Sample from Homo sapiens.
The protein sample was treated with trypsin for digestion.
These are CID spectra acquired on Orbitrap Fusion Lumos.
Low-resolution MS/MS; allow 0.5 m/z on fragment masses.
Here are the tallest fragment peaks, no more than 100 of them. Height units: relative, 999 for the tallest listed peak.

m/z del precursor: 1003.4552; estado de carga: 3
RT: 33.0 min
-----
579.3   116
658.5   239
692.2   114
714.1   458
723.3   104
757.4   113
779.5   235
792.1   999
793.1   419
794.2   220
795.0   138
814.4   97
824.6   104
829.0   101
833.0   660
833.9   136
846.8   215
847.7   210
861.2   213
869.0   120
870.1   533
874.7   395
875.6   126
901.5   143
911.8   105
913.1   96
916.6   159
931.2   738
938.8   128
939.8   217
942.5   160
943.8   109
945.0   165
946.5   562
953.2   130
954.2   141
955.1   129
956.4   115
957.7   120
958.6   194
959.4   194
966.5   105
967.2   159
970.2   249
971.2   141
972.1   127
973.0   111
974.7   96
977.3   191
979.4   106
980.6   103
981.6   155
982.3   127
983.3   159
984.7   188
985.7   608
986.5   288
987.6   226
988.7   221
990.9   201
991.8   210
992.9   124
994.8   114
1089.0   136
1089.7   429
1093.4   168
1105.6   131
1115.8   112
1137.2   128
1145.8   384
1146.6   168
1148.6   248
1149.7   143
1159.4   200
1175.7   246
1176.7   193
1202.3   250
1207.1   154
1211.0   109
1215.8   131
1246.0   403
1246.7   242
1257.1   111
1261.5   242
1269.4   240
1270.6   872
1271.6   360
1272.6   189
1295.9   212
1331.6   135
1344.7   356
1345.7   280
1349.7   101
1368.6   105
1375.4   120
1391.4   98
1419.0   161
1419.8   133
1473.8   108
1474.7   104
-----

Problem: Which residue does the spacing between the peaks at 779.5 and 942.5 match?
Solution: The spacing of 163.0 matches tyrosine (Y), whose residue mass is 163.1.

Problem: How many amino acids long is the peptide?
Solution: The peptide is 26 residues long.

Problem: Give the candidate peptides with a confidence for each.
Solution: {"TASC(cam)VSLLC(cam)RPVC(triox)SRPAC(cam)YSLC(cam)SGQK": 0.85}

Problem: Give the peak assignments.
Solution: 579.3: y5, 779.5: y7, 942.5: y8, 1270.6: y11, 714.1: y12 2+, 757.4: y13 2+, 833.0: y14 2+, 931.2: y16 2+, 1089.0: y18 2+, 1145.8: y19 2+, 1202.3: y20 2+, 1246.0: y21 2+, 1375.4: y23 2+, 946.5: y24 3+, 1148.6: b10, 1344.7: b12, 792.1: b14 2+, 870.1: b15 2+, 954.2: b17 2+, 1115.8: b19 2+, 1159.4: b20 2+, 1215.8: b21 2+, 814.4: b8-H2O, 1149.7: b10 M+1, 1271.6: y11 M+1, 1345.7: b12 M+1